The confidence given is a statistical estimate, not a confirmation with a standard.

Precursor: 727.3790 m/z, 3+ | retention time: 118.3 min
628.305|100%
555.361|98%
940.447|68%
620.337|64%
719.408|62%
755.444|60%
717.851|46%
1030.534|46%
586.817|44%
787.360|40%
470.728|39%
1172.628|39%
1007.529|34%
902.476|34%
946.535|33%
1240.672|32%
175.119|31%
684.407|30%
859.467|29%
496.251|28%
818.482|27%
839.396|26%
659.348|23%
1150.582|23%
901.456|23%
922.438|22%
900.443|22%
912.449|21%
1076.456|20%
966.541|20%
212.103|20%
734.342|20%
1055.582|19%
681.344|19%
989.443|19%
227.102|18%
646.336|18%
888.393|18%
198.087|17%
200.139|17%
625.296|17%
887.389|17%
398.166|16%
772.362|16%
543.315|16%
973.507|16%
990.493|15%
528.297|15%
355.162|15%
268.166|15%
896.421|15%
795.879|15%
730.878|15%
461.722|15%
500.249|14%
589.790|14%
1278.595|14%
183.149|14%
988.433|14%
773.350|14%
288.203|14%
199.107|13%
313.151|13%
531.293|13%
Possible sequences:
  RVDEQPNTPLGAM(+15.99)AEPAVIR (0.99)
Error: +4.4 ppm | Bond coverage: 12 of 19 | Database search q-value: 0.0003 | Measured neutral mass: 2179.115 Da | Order not fixed by the main ion series: R1-E4, P6-N7, P9-L10, P16-V18
Peaks accounted for:
175.119 → y1
288.203 → y2
555.361 → y5
684.407 → y6
755.444 → y7
902.476 → y8
973.507 → y9
1030.534 → y10
1240.672 → y12
500.249 → b4
628.305 → b5
839.396 → b7
940.447 → b8
470.728 → b8++
1150.582 → b10
966.541 → y10-CH4SO
922.438 → b8-H2O
461.722 → b8-H2O++
912.449 → a8
268.166 → internal PLG
313.151 → internal PNT
355.162 → internal EQP

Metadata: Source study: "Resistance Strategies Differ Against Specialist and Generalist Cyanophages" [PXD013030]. Recorded for this sample: organism: Synechococcus; treatment: cyanophage infection. Protein cleavage by trypsin. Data were collected with HCD fragmentation on Q Exactive.